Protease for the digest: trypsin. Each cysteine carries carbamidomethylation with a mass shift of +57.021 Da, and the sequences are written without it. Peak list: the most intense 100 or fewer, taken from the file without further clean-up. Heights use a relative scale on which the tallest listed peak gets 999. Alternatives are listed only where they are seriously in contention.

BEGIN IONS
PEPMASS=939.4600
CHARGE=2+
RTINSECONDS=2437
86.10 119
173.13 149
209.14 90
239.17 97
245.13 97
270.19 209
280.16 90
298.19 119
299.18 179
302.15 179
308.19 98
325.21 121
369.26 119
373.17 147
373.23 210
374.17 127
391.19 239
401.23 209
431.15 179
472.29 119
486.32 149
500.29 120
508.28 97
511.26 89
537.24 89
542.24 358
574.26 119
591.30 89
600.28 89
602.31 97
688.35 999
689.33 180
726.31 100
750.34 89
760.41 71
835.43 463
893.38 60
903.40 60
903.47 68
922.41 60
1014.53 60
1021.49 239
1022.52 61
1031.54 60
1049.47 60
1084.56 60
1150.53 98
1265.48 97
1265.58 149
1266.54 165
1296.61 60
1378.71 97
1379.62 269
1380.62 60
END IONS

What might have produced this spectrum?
{"LGVVMLDEWFPSIEDK": 0.99}

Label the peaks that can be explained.
270.19 (b3), 369.26 (b4), 373.17 (y3-H2O), 391.19 (y3), 500.29 (b5), 511.26 (y8^2), 591.30 (y5), 688.35 (y6), 835.43 (y7), 1021.49 (y8), 1150.53 (y9), 1265.58 (y10)

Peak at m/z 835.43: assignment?
The identity of the m/z 835.43 peak is y7: the last 7 residues (FPSIEDK), charge 1+.

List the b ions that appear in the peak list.
b3, b4 and b5.